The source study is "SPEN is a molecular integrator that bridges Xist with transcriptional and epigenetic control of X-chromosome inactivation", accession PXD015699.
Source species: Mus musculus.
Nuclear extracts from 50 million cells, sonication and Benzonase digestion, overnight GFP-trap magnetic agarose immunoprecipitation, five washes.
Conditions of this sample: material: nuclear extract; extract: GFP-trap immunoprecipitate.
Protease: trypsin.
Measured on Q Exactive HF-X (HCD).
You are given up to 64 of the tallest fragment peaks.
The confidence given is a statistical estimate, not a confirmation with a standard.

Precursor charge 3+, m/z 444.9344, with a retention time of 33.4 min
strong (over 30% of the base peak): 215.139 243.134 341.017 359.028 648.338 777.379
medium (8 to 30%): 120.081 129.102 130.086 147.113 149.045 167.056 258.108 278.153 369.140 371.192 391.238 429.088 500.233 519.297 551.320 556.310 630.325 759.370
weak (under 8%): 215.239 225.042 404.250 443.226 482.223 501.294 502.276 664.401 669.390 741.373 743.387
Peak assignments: {"147.113": "y1 +K", "404.250": "y3 +KE", "551.320": "y4 +F", "664.401": "y5 +L", "443.226": "b5", "556.310": "b6 +I", "669.390": "b7 +I", "129.102": "y1-H2O", "130.086": "y1-NH3", "120.081": "b3-H2O^2"}
Candidate peptides:
  GAKEGIILFKEK	0.90
Modified residues: none
Monoisotopic mass: 1331.7813 Da
Precursor mass error: +0.1 ppm
Share of listed intensity explained: 16%
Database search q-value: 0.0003
Species: Mus musculus
Measured neutral mass: 1331.781 Da